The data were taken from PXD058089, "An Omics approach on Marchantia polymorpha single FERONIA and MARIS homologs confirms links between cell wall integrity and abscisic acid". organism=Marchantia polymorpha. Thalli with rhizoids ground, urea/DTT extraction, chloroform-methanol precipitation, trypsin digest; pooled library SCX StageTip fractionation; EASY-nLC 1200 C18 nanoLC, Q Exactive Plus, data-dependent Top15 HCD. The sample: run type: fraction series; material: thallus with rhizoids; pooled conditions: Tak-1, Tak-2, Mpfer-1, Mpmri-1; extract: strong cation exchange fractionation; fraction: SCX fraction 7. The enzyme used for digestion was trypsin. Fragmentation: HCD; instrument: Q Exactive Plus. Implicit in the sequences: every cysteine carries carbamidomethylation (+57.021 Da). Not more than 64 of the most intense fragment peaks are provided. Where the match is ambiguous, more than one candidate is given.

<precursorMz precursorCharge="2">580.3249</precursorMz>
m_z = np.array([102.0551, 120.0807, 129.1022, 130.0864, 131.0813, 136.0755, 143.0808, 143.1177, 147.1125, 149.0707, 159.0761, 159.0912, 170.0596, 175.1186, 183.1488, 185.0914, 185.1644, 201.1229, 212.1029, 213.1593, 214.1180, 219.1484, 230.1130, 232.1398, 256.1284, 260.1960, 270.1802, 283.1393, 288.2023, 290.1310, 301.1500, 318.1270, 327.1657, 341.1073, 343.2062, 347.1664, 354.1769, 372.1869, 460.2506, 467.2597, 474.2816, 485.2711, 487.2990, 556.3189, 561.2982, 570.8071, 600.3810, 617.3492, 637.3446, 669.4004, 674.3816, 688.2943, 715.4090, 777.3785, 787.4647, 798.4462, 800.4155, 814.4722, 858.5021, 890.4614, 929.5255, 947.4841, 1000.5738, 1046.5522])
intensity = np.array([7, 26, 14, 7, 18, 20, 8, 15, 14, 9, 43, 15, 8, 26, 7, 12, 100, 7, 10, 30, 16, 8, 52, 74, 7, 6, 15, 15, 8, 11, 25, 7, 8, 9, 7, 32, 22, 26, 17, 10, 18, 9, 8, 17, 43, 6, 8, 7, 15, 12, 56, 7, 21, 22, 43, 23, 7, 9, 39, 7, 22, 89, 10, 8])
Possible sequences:
- LVGLCEEVLK, confident, 99%
Mass error: +2.9 ppm
Share of listed intensity explained: 25%
Cleavages seen: 7 of 9
Source protein: SEC7 domain-containing protein (AXG93_2637s1050, A0A176VEI4)
Species: Marchantia polymorpha
Neutral mass: 1158.635 Da
Fragment ions:
102.0551 immonium E
129.1022 y1-H2O+
130.0864 y1-NH3+
147.1125 y1+
185.1644 a2+
213.1593 b2+
260.1960 y2+
270.1802 b3+
617.3492 y5+
777.3785 y6+
890.4614 y7+
947.4841 y8+
1046.5522 y9+
Another precursor seems to contribute: CPDIEVNVVDISKPR (3+, m/z 580.97): y1+ 175.1186, y4+ 487.2990, y5+ 600.3810, y6+ 715.4090, y7+ 814.4722